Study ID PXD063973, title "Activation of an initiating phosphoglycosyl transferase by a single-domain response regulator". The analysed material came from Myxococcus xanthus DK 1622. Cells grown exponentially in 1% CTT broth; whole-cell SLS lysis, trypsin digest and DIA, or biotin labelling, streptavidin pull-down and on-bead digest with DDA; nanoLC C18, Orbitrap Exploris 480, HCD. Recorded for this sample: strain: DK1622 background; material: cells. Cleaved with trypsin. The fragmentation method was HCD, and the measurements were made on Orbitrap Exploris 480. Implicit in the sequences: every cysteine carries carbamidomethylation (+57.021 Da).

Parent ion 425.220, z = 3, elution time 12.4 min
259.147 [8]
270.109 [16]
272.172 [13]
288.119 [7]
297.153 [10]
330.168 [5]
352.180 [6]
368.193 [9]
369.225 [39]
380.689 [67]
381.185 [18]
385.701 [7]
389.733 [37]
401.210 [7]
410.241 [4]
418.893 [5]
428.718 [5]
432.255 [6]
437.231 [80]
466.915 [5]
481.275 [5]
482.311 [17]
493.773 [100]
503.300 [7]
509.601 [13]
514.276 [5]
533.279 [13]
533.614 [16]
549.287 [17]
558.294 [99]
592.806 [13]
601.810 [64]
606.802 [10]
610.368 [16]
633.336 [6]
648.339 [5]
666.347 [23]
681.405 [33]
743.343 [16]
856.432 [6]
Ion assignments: 259.147 [y4^2]; 270.109 [b3-H2O]; 288.119 [b3]; 330.168 [internal SEL]; 352.180 [y6^2]; 380.689 [y7^2]; 428.718 [y8-NH3^2]; 437.231 [y8^2]; 493.773 [y9^2]; 549.287 [y10-H2O^2]; 558.294 [y10^2]; 592.806 [y11-H2O^2]; 601.810 [y11^2]; 743.343 [y7-NH3]; 856.432 [y8-NH3]
Best hit: ASELLGGERGER
Chance of being right: 0.99
Mods: none; Theoretical neutral mass: 1272.6422 Da; Intensity explained: 61%; Precursor neutral mass: 1272.638 Da; Order not shown by the fragments: G7-E8, R9-R12
Probably co-isolated: APAQIPPR (2+, m/z 425.25): 272.172 [y2]; 368.193 [b4]; 369.225 [y3]; 481.275 [b5]; 482.311 [y4]; 610.368 [y5]; 681.405 [y6]